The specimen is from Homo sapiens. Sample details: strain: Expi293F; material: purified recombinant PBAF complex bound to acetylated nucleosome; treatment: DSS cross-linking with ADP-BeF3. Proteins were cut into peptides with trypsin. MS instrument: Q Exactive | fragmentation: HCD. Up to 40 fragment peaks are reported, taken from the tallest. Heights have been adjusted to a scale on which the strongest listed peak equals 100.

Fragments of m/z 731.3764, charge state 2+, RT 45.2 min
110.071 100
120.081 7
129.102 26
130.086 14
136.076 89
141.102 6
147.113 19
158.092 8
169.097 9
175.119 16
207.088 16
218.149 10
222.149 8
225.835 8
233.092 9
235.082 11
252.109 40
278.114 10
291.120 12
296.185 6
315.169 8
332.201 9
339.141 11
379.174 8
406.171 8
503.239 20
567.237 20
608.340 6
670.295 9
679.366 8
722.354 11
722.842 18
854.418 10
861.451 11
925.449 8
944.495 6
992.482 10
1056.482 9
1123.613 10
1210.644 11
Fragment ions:
147.113  y1
218.149  y2
608.340  y5
1123.613  y10
1210.644  y11
252.109  b2
339.141  b3
670.295  b6
854.418  b8
129.102  y1-H2O
130.086  y1-NH3
315.169  y3-NH3
235.082  b2-NH3
141.102  int(PA-CO)
169.097  int(PA)
110.071  immonium H
136.076  immonium Y
Assignment: HNSPAYLAYINAK
Posterior probability: 99%
PTMs: none
Formula: C67H100N18O19
Monoisotopic mass: 1460.7412 Da
Error: -2.0 ppm
Intensity explained: 62%
Bond coverage: 6 of 12
Organism: Homo sapiens
Precursor neutral mass: 1460.738 Da
Peptide ends: one end was not made by the enzyme
Order taken from the database: H1-N2, P4-Y6, L7-A8, Y9-N11